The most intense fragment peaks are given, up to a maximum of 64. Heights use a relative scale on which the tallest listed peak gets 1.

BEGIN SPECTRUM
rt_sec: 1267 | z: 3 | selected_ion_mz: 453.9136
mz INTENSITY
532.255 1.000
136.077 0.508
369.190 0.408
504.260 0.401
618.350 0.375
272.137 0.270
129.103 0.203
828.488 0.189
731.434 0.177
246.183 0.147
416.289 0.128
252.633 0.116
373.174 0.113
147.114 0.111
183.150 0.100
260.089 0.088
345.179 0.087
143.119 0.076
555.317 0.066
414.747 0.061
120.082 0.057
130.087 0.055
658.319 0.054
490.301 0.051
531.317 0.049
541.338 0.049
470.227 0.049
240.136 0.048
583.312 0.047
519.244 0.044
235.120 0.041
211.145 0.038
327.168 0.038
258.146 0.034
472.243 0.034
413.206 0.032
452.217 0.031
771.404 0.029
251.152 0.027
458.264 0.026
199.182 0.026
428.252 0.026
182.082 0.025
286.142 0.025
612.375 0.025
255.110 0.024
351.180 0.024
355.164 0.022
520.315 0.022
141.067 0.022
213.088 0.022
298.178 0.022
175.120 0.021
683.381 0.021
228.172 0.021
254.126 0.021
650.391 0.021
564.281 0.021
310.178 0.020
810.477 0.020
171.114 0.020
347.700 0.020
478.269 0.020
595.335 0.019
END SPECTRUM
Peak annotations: y1 at 147.114, y2 at 246.183, y4 at 416.289, y5 at 531.317, y6 at 618.350, y7 at 731.434, y8 at 828.488, y8++ at 414.747, b2 at 272.137, b3 at 369.190, b4 at 532.255, y1-H2O at 129.103, y1-NH3 at 130.087, y2-H2O at 228.172, y8-H2O at 810.477, b2-H2O at 254.126, b2-NH3 at 255.110, b3-H2O at 351.180, a4 at 504.260, internal GI-CO at 143.119, internal GI at 171.114, internal PL-CO at 183.150, internal PL at 211.145, internal DP at 213.088, internal SDG at 260.089, internal DGI at 286.142, internal PLS at 298.178, internal LSDG at 373.174, internal PLSD at 413.206, internal PLSDG at 470.227, internal PLSDGI at 583.312, Imm-Y at 136.077
Match: RDPYPLSDGIVK
Conf.: 0.99
Elemental formula: C61H98N16O19 | Monoisotopic mass: 1358.7194 Da | Error: -0.3 ppm | Matched intensity: 81% | Cleavages seen: 9 of 11 | Protein: Putative hydroxylamine oxidoreductase hao (hao_2, A0A2C9CG41) | Location: 428-439 | Neutral mass: 1358.719 Da | Cleavage: one end was not made by the enzyme | Stretches of unproven order: R1-D2, G9-I10

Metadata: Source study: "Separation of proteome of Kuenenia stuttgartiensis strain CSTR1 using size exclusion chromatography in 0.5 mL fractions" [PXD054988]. organism=Candidatus Kuenenia stuttgartensis. The peptides result from digestion with trypsin. Instrument: Orbitrap Fusion, HCD.